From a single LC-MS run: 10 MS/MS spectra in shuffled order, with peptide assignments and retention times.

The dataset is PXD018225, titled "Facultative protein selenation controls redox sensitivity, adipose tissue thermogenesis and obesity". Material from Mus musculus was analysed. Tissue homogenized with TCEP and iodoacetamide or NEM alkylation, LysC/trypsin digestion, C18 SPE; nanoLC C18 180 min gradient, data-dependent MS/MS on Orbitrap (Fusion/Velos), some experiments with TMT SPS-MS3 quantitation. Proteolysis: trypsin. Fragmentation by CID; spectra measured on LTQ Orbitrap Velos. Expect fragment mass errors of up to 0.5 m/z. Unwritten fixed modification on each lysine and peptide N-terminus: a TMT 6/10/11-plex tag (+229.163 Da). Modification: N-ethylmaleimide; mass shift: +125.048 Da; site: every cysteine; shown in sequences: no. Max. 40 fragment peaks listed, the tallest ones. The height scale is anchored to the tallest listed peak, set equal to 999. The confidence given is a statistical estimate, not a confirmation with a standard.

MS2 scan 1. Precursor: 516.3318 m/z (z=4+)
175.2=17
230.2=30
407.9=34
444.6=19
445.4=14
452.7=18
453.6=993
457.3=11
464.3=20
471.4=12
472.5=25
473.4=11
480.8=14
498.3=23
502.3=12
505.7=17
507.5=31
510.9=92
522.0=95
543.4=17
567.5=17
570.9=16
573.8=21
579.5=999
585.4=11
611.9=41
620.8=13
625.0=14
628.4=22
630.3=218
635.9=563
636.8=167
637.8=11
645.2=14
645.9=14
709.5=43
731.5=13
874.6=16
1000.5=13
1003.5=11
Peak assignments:
* 407.9 = b3²⁺
* 453.6 = y5²⁺
* 510.9 = y6²⁺
* 522.0 = b5²⁺
* 573.8 = y10³⁺
* 579.5 = b6²⁺
* 628.4 = y3-NH3
* 630.3 = b10³⁺
* 635.9 = b7²⁺
* 709.5 = b8²⁺
Putative peptide: NLKLDDLFLKR
Estimated probability: 0.99
Retention time: 64.6 min

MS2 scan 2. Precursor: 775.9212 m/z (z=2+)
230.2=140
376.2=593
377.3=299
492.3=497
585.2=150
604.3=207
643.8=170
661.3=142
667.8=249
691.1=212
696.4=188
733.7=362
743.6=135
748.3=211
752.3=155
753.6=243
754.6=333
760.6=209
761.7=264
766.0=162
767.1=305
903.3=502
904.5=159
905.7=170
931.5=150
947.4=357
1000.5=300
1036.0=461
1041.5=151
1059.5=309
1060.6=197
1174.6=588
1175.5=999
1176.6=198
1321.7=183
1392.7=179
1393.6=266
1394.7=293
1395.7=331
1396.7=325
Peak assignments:
* 376.2 = y1
* 492.3 = b2
* 604.3 = y3
* 767.1 = p-H2O²⁺
* 931.5 = y5
* 947.4 = b5
* 1041.5 = y6-H2O
* 1059.5 = y6
* 1174.6 = y7
* 1175.5 = b7
* 1176.6 = b7+i
Putative peptide: FDQCVLDK
Estimated probability: 0.99
Retention time: 66.6 min

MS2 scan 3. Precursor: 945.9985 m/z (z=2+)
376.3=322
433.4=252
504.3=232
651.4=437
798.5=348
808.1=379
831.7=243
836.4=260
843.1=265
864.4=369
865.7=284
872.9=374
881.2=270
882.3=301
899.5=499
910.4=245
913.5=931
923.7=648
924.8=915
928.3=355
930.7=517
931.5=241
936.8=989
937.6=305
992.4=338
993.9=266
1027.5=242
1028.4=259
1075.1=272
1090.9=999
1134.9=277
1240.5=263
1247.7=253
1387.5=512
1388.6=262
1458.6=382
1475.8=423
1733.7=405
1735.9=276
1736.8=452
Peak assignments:
* 376.3 = y1
* 433.4 = y2
* 504.3 = y3
* 651.4 = y4
* 798.5 = y5
* 836.4 = a5
* 864.4 = b5
* 899.5 = y6
* 936.8 = p-H2O²⁺
* 992.4 = b6
* 1027.5 = y7
* 1240.5 = b8
* 1247.7 = y9
* 1387.5 = b9
* 1388.6 = b9+i
* 1458.6 = b10
* 1475.8 = y10
Putative peptide: SVCGYQTFFAGK
Estimated probability: 0.99
Retention time: 73.7 min

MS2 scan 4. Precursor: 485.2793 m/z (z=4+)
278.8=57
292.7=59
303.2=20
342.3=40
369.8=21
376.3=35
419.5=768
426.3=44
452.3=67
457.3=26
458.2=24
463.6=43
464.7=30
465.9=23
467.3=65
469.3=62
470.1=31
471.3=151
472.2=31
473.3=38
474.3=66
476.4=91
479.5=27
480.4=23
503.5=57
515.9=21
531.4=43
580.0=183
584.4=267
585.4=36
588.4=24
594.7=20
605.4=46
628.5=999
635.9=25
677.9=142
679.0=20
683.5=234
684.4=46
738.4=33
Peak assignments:
* 303.2 = y3
* 419.5 = y12³⁺
* 471.3 = b2
* 472.2 = b2+i
* 531.4 = y10²⁺
* 580.0 = y11²⁺
* 584.4 = b3
* 628.5 = y12²⁺
* 677.9 = y13²⁺
* 683.5 = b4
* 684.4 = b4+i
Putative peptide: QLIVPPHLAHGENGAR
Estimated probability: 0.98
Retention time: 25.2 min

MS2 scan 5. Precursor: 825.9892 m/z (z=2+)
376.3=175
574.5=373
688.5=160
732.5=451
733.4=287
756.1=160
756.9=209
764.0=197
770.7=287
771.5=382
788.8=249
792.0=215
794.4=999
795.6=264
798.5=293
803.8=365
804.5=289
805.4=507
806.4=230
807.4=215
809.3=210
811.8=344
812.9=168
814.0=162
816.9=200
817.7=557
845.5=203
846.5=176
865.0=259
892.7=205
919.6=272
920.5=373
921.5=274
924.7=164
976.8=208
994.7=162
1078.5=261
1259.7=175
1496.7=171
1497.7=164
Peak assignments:
* 376.3 = y1
* 574.5 = y3
* 732.5 = y5
* 816.9 = p-H2O²⁺
* 845.5 = y6
* 919.6 = b5
* 976.8 = b6
Putative peptide: YLNWIGTPTK
Estimated probability: 0.99
Retention time: 67.7 min

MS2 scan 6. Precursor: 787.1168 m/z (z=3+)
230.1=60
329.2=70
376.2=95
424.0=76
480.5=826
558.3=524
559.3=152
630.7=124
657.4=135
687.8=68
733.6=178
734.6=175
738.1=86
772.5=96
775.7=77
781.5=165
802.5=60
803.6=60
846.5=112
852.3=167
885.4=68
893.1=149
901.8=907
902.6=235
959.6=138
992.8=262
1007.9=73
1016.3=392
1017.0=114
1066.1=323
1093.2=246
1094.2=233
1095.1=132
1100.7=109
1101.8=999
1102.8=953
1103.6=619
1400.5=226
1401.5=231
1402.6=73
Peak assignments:
* 329.2 = b1
* 376.2 = y1
* 424.0 = y3²⁺
* 480.5 = y4²⁺
* 558.3 = b3
* 559.3 = b3+i
* 630.7 = y7²⁺
* 657.4 = b4
* 687.8 = y8²⁺
* 733.6 = y2
* 738.1 = y9²⁺
* 781.5 = p-H2O³⁺
* 846.5 = y3
* 852.3 = y10²⁺
* 885.4 = b5
* 901.8 = y11²⁺
* 959.6 = y4
* 992.8 = b13²⁺
* 1007.9 = y13-NH3²⁺
* 1016.3 = y13²⁺
* 1100.7 = b7
* 1400.5 = b10
* 1401.5 = b10+i
Putative peptide: VNDVCTNGQDLIKK
Estimated probability: 0.99
Retention time: 53.6 min

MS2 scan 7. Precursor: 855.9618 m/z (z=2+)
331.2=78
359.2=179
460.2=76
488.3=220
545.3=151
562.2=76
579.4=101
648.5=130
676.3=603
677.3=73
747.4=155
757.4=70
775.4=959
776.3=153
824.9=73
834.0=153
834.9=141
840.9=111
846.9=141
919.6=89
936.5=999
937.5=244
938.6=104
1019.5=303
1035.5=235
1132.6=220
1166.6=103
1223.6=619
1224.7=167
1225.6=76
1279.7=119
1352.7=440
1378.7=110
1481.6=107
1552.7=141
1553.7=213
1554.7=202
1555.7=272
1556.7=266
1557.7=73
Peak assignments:
* 331.2 = a1
* 359.2 = b1
* 460.2 = a2
* 488.3 = b2
* 545.3 = b3
* 562.2 = y5-NH3
* 579.4 = y5
* 676.3 = b4
* 677.3 = b4+i
* 747.4 = a5
* 757.4 = b5-H2O
* 775.4 = b5
* 776.3 = b5+i
* 846.9 = p-H2O²⁺
* 919.6 = y8-NH3
* 936.5 = y8
* 937.5 = y8+i
* 1019.5 = b7
* 1035.5 = y9
* 1132.6 = b8
* 1166.6 = y10
* 1223.6 = y11
* 1224.7 = y11+i
* 1279.7 = b9
* 1352.7 = y12
* 1378.7 = b10
Putative peptide: EEGMVPFIFVGTR
Estimated probability: 0.99
Retention time: 96.7 min

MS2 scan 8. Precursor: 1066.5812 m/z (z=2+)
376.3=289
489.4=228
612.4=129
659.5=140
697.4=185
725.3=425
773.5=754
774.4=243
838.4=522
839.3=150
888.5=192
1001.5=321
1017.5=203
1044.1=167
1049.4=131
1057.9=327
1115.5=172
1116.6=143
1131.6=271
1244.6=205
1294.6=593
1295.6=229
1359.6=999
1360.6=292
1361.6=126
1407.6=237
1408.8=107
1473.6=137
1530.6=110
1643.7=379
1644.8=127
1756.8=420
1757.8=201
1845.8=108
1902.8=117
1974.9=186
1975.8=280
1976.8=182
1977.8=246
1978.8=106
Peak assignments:
* 376.3 = y1
* 489.4 = y2
* 612.4 = b3
* 659.5 = y4
* 697.4 = a4
* 725.3 = b4
* 773.5 = y5
* 774.4 = y5+i
* 838.4 = b5
* 839.3 = b5+i
* 888.5 = y6
* 1001.5 = b6
* 1017.5 = y7
* 1057.9 = p-H2O²⁺
* 1115.5 = b7
* 1116.6 = b7+i
* 1131.6 = y8
* 1244.6 = b8
* 1294.6 = y9
* 1295.6 = y9+i
* 1359.6 = b9
* 1360.6 = b9+i
* 1407.6 = y10
* 1408.8 = y10+i
* 1473.6 = b10
* 1530.6 = b11
* 1643.7 = b12
* 1644.8 = b12+i
* 1756.8 = b13
* 1757.8 = b13+i
Putative peptide: GPCIIYNEDNGIIK
Estimated probability: 0.99
Retention time: 79.7 min

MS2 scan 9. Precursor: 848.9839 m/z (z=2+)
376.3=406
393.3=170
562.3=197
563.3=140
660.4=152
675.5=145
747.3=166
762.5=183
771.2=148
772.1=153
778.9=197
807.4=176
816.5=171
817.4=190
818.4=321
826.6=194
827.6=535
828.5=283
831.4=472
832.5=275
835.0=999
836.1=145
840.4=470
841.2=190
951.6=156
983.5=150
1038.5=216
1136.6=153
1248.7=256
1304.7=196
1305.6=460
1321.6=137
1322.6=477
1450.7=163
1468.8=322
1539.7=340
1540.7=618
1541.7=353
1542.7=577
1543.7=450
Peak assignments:
* 376.3 = y1
* 393.3 = b1
* 562.3 = y3
* 660.4 = b4
* 675.5 = y4
* 747.3 = b5
* 762.5 = y5
* 840.4 = p-H2O²⁺
* 1304.7 = y11
* 1321.6 = b11
Putative peptide: YGPLSTSSLGEK
Estimated probability: 0.99
Retention time: 39.3 min

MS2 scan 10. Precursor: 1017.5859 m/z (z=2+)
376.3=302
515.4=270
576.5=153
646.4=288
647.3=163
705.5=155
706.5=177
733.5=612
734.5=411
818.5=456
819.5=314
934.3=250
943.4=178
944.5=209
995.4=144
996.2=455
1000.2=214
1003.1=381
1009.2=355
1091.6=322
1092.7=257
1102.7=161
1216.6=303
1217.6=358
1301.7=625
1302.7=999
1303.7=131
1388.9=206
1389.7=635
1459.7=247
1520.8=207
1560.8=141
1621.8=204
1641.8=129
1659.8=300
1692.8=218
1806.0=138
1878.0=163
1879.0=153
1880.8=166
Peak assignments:
* 376.3 = y1
* 515.4 = b3
* 576.5 = y3
* 646.4 = b4
* 705.5 = y4
* 733.5 = b5
* 818.5 = y5
* 943.4 = b7
* 1091.6 = y8
* 1092.7 = y8+i
* 1216.6 = b10
* 1301.7 = y10
* 1388.9 = y11
* 1641.8 = b14-NH3
Putative peptide: LATMSPIGTDLETVK
Estimated probability: 0.99
Retention time: 82.1 min